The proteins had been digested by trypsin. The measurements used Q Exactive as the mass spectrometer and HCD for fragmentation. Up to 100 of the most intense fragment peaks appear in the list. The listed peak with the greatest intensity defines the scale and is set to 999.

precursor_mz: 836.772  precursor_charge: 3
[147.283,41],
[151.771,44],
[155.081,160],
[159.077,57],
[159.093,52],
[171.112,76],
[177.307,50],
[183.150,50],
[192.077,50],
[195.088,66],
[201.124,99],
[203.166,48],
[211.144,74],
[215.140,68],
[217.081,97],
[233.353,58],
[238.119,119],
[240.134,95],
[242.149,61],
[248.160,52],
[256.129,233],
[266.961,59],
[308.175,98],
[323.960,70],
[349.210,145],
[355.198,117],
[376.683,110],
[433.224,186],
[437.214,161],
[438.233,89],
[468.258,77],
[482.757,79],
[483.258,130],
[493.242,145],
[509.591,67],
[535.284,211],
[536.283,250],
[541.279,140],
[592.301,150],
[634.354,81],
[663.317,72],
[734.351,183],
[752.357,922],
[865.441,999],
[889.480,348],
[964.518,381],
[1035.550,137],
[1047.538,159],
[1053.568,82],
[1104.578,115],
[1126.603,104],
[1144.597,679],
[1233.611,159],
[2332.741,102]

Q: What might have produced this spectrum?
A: HGLEVSEIVASELPGTPSAVWTTK 0.99

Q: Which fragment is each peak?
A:
internal PG: 155.081
internal AS: 159.077
imm(W): 159.093
internal GL: 171.112
internal LP-CO: 183.150
b2: 195.088
internal LP: 211.144
internal SE: 217.081
internal PGT-H2O: 238.119
y2: 248.160
internal PGT: 256.129
b3: 308.175
y3: 349.210
internal PSAV: 355.198
b7(2+): 376.683
b8(2+): 433.224
b4: 437.214
b9(2+): 482.757
y4: 535.284
b5: 536.283
internal PSAVW: 541.279
y5: 634.354
b7-H2O: 734.351
b7: 752.357
b8: 865.441
y8: 889.480
b9: 964.518
b10: 1035.550
y10: 1047.538
b11-H2O: 1104.578
y11-H2O: 1126.603
y11: 1144.597
b12-H2O: 1233.611

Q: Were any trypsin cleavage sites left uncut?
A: No missed sites.

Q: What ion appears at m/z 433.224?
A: The ion b8(2+) accounts for m/z 433.224: the first 8 residues (HGLEVSEI), charge 2+.

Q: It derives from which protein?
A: Pre-mRNA-splicing factor RSE1 (MMYC01_207058, A0A175VYQ0), residues 459 to 482.